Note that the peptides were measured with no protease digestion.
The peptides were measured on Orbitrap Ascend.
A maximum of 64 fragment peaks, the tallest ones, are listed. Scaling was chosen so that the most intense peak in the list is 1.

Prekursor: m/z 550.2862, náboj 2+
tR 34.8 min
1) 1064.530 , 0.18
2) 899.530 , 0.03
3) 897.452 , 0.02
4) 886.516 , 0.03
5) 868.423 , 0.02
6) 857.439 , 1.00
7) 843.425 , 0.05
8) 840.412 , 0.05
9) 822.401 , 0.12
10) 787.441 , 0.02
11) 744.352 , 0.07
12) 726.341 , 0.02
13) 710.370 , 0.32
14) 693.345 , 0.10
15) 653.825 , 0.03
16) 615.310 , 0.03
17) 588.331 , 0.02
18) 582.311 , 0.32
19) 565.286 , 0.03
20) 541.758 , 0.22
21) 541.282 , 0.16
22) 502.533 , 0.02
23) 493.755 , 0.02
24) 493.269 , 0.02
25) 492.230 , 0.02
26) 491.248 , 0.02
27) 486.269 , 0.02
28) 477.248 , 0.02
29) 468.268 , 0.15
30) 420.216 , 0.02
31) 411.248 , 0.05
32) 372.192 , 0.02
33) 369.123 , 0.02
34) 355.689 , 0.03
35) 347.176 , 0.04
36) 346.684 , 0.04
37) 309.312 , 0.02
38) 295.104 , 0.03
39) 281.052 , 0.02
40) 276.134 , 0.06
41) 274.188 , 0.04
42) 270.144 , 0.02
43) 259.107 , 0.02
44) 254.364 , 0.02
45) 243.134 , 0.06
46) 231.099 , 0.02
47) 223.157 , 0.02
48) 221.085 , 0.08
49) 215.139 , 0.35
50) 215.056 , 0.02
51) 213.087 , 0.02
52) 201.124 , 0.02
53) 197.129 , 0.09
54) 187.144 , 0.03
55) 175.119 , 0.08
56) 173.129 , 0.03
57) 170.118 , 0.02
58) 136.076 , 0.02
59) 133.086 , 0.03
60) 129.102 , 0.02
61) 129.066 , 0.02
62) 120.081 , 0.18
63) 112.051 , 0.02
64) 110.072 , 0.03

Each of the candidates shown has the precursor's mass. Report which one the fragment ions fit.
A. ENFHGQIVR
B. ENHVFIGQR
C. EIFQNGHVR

Select C (EIFQNGHVR).

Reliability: 0.99
Annotation: 857.44 [y7]; 215.14 [a2]; 710.37 [y6]; 582.31 [y5]; 120.08 [Imm-F]; 541.28 [prec-H2O²⁺]; 468.27 [y4]; 693.35 [y6-NH3]; 175.12 [y1]; 276.13 [internal-FQ]; 243.13 [b2]; 840.41 [y7-NH3]; 411.25 [y3]; 347.18 [y6-NH3²⁺]; 274.19 [y2]; 355.69 [y6²⁺]; 565.29 [y5-NH3]; 110.07 [Imm-H]; 372.19 [b3-H2O]; 477.25 [y8-NH3²⁺]